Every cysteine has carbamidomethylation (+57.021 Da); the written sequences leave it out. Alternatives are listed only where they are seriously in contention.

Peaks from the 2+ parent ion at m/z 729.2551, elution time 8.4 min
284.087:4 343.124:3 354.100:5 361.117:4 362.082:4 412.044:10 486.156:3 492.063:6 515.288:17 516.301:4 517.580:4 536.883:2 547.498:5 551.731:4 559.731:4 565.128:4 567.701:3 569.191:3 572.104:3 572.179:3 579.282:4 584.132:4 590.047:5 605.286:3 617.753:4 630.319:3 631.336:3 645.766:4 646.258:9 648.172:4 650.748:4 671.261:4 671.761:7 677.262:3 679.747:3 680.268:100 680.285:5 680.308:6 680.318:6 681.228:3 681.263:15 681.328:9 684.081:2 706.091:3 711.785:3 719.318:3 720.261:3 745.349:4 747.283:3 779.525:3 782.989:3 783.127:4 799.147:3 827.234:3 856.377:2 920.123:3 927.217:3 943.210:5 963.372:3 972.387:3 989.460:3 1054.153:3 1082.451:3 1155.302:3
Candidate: S[+79.9663]GDEDEDDPDKR (0.99)
PTMs: phosphorylation on S1
Formula: C52H81N16O31P
Calculated mass: 1456.4991 Da
Intensity explained: 42%
Measured neutral mass: 1456.496 Da
Termini: one end was not made by the enzyme
Explained peaks: 486.156 (b5-H3PO4), 515.288 (y4), 559.731 (y9^2), 584.132 (b5), 630.319 (y5), 645.766 (y11^2), 680.268 (parent-H3PO4^2), 720.261 (parent-H2O^2), 745.349 (y6), 856.377 (y7-H2O), 943.210 (b8), 972.387 (y8-NH3), 1155.302 (b10)

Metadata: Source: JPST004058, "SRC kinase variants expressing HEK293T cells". Origin (species): Homo sapiens. Recorded for this sample: strain: HEK293T; material: cell lysate; extract: TiO2 phosphopeptide enrichment. Peptides were produced with trypsin as the protease.